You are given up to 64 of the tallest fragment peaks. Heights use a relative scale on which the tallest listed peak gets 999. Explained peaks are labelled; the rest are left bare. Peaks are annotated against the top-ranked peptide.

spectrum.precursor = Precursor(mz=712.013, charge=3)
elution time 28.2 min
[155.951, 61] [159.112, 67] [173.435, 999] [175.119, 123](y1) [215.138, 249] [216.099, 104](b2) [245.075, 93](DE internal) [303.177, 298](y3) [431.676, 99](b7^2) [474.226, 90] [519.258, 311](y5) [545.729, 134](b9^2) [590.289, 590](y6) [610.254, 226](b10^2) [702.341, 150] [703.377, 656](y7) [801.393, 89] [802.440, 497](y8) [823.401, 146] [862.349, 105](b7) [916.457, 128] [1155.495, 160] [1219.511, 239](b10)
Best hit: SQM[+15.9949]NRNDIDEIVIATDAGR
Match probability: 99%
Modifications: oxidation on M3
Molecular formula: C85H144N28O34S
Calculated mass: 2133.0120 Da
Explained intensity: 62%
Bonds covered: 10 of 18
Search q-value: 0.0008
Protein's organism: Clostridioides difficile
Observed mass: 2133.017 Da
Stretches of unproven order: S1-Q2, M3-D7, I8-D9, T15-D16, A17-G18

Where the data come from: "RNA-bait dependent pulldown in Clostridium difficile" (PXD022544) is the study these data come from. The sample was sourced from Clostridioides difficile 630. RNA-binding proteins of Clostridium difficile strain 630 were captured from cell lysate with biotinylated bait RNAs on streptavidin beads and identified by mass spectrometry. Sample conditions: strain: 630; material: cell lysate; extract: RNA-bait pull-down eluate (streptavidin beads). Digest: trypsin. Acquisition details: instrument Orbitrap Fusion, fragmentation HCD.